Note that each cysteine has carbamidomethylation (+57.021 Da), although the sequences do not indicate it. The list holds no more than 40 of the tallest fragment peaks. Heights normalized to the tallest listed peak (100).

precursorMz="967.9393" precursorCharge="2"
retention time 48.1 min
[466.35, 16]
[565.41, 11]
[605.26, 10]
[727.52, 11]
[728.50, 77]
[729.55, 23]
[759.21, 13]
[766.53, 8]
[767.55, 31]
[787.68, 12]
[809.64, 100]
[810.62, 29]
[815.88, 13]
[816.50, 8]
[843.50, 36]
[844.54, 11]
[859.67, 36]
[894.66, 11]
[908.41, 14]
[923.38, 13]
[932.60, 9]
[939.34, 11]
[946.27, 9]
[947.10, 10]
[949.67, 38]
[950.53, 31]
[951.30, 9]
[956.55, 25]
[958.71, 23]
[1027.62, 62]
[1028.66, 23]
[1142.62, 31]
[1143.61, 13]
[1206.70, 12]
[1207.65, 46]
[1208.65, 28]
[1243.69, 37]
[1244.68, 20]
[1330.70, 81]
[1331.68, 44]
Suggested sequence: GCSGGWSTDALDYVYKR
Chance of being right: 99%
PTMs: only the fixed ones
Formula: C84H123N23O28S
Precursor error: +0.6 ppm
Backbone bonds with an ion: 13 of 16
Neutral mass: 1933.864 Da
Residues the ladder does not order: G1-C2, Y15-R17
Annotation: y(3) 466.35, y(4) 565.41, y(5) 728.50, y(6) 843.50, y(7) 956.55, y(8) 1027.62, y(9) 1142.62, y(10) 1243.69, y(11) 1330.70, y(12)++ 759.21, y(13)++ 787.68, y(14)++ 815.88, y(15)++ 859.67, b(6) 605.26, b(9) 908.41, b(12) 1207.65, y(5) iso1 729.55, y(6) iso1 844.54, y(8) iso1 1028.66, y(9) iso1 1143.61, b(12) iso1 1208.65, y(10) iso1 1244.68, y(11) iso1 1331.68

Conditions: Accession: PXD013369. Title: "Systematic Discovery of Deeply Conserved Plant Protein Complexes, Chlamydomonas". The sample was obtained from Chlamydomonas reinhardtii. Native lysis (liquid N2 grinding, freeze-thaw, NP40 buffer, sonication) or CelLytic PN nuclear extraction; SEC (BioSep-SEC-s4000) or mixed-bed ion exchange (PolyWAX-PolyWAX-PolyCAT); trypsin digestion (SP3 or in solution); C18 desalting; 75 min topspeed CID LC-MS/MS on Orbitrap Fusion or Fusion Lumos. Conditions of this sample: run type: fraction series; material: whole cells; fraction: 50. For digestion, trypsin was used. Note that fragmentation was by CID. MS2 resolution: low (0.5 m/z tolerance).